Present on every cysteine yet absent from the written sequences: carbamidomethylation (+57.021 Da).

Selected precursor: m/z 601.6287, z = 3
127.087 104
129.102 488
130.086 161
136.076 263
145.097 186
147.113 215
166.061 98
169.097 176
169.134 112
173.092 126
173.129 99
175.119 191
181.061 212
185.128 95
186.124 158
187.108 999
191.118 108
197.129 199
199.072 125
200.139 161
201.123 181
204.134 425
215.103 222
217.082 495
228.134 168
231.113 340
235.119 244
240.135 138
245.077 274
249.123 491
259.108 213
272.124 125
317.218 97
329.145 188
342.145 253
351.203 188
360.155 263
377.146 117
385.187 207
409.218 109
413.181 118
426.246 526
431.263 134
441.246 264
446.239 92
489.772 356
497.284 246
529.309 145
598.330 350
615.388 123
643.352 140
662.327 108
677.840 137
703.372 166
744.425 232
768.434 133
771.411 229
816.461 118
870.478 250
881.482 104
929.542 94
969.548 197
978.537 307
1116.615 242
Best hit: EFTAFNDPHEALNLGK
Match confidence: 99%
Competing matches: none in contention
Mods: none | Theoretical neutral mass: 1801.8635 Da | Intensity explained: 39% | Cleavages seen: 9 of 15 | Source protein: Dysferlin, limb girdle muscular dystrophy 2B (autosomal recessive) (dysf, A0A8C4H4J8) | Position in protein: 548-563 | Observed mass: 1801.864 Da
Assignments:
147.113 → y1
204.134 → y2
317.218 → y3
431.263 → y4
615.388 → y6
744.425 → y7
881.482 → y8
441.246 → y8 2+
978.537 → y9
489.772 → y9 2+
677.840 → y12 2+
129.102 → y1-H2O
130.086 → y1-NH3
186.124 → y2-H2O
187.108 → y2-NH3
259.108 → b2-H2O
360.155 → b3-H2O
249.123 → a2
377.146 → int FND
662.327 → int PHEALN

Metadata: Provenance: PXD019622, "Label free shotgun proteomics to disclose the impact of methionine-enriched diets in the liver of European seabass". Sample species: Dicentrarchus labrax. The sample: material: liver; time: 85 days of feeding. The proteins underwent trypsin digestion. Source instrument: Q Exactive.